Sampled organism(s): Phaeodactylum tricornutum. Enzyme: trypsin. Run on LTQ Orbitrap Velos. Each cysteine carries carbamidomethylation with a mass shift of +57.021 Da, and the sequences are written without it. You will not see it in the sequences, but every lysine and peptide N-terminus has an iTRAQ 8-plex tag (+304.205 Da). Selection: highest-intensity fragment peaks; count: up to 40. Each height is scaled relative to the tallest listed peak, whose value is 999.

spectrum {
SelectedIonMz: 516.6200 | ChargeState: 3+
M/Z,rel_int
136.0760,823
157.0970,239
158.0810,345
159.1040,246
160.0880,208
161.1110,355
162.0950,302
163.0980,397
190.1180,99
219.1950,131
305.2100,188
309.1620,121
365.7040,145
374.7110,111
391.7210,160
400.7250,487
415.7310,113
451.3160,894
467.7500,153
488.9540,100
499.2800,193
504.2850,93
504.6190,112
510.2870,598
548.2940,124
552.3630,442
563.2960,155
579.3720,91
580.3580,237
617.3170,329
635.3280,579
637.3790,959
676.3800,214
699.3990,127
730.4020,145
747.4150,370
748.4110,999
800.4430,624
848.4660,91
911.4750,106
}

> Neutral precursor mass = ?
1546.838 Da, calculated as (m/z − 1.00728) × 3.

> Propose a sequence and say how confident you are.
GGESIYGEK
Certainty: 0.99
Other possibilities: none close

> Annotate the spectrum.
ion	m/z
y1	451.32
y2	580.36
y3	637.38
y4	800.44
y4(2+)	400.73
b3	548.29
b4	635.33
b5	748.41
b6	911.48
y4-18(2+)	391.72
b4-18	617.32
b5-18	730.40
imm(Y)	136.08
cleaved tag	305.21